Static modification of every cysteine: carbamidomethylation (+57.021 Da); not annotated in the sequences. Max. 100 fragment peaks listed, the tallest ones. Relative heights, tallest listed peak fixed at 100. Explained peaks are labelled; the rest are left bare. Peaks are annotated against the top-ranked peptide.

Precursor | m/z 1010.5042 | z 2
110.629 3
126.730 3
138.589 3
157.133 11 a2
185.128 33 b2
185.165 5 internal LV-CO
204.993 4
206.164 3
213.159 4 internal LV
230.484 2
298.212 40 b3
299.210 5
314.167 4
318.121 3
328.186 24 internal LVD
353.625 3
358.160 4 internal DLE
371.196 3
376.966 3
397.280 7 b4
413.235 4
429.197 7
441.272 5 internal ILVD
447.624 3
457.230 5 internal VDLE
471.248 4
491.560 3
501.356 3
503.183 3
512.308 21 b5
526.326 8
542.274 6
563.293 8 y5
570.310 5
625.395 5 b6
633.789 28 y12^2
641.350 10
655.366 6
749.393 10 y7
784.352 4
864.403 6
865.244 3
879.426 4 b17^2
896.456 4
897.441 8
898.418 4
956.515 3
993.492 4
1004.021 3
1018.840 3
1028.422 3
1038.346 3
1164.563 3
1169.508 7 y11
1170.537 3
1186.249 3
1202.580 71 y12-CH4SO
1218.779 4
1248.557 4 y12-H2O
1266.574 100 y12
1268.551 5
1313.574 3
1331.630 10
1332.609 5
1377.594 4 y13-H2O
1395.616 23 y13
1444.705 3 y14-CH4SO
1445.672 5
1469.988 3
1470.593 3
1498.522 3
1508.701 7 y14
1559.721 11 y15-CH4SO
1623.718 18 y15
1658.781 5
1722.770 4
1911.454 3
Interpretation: AILVDLEPGTM[Oxidation]DSVRSGPF
Reliability: 99%
Elemental formula: C88H142N22O30S
Monoisotopic mass: 2018.9983 Da
Mass error: -2.2 ppm
Cleavages seen: 10 of 18
Measured neutral mass: 2018.994 Da
Order not shown by the fragments: A1-I2, G9-D12, S13-V14, R15-G17, P18-F19

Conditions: The sample was sourced from Homo sapiens. The peptide ions were fragmented by HCD.